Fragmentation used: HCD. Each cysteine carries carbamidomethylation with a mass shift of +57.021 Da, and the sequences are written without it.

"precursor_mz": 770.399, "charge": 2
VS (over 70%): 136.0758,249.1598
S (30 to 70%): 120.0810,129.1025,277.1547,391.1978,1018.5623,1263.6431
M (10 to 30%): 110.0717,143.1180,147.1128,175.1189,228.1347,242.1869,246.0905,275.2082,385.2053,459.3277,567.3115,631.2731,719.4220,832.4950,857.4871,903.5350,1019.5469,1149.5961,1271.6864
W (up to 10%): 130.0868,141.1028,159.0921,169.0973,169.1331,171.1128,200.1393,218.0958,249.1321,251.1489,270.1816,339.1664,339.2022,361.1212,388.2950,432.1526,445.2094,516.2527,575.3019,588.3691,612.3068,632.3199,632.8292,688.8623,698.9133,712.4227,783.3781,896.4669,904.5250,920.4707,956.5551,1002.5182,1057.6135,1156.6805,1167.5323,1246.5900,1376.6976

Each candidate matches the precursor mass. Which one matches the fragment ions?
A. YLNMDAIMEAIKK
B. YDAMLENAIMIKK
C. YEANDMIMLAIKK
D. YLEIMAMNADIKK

Candidate A, YLNMDAIMEAIKK.

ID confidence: 99%
Annotation: 129.1025 = y1-H2O, 130.0868 = y1-NH3, 136.0758 = immonium Y, 147.1128 = y1, 200.1393 = internal LN-CO, 218.0958 = internal NM-CO, 228.1347 = internal LN, 242.1869 = internal IK, 246.0905 = internal NM, 249.1598 = a2, 275.2082 = y2, 277.1547 = b2, 388.2950 = y3, 391.1978 = b3, 432.1526 = internal NMDA, 445.2094 = internal AIME, 459.3277 = y4, 575.3019 = y10²⁺, 588.3691 = y5, 632.3199 = y11²⁺, 688.8623 = y12²⁺, 719.4220 = y6, 832.4950 = y7, 903.5350 = y8, 1018.5623 = y9, 1149.5961 = y10, 1263.6431 = y11